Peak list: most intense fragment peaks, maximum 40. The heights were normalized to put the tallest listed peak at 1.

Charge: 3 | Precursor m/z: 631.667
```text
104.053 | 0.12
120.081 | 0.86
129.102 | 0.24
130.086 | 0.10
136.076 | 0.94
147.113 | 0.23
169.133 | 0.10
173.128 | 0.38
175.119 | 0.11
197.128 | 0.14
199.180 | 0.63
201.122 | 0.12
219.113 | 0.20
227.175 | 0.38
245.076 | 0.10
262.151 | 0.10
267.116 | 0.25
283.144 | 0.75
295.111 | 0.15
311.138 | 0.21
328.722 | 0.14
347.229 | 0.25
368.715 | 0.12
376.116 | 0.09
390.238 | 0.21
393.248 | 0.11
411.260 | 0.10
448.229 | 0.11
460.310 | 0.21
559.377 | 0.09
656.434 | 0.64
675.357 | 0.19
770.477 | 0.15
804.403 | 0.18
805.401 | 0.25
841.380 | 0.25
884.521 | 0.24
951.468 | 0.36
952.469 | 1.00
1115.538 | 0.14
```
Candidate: ILYMMDEINNPVLTVK, probability 99%
Formula: C85H141N19O25S2
Explained intensity: 43%
Cleavages seen: 9 of 15
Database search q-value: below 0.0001
Residues the ladder does not order: M4-I8, T14-V15
Labelled peaks: 104.053 imm M, 129.102 y(1)-H2O+, 130.086 y(1)-NH3+, 136.076 imm Y, 147.113 y(1)+, 199.180 a(2)+, 227.175 b(2)+, 328.722 y(6)++, 347.229 y(3)+, 376.116 int(MDE), 390.238 b(3)+, 411.260 int(PVLT), 460.310 y(4)+, 559.377 y(5)+, 656.434 y(6)+, 770.477 y(7)+, 884.521 y(8)+
Looks chimeric with: FYFENLWSR (2+), giving 175.119 y(1)+, 262.151 y(2)+, 311.138 b(2)+, 448.229 y(3)+, 675.357 y(5)+, 804.403 y(6)+, 951.468 y(7)+

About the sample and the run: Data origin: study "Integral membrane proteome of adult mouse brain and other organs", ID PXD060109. Sample origin: Mus musculus. The sample: genotype: wild type; material: forebrain; extract: integral membrane fraction (carbonate-extracted); time: adult. Digestion enzyme: trypsin.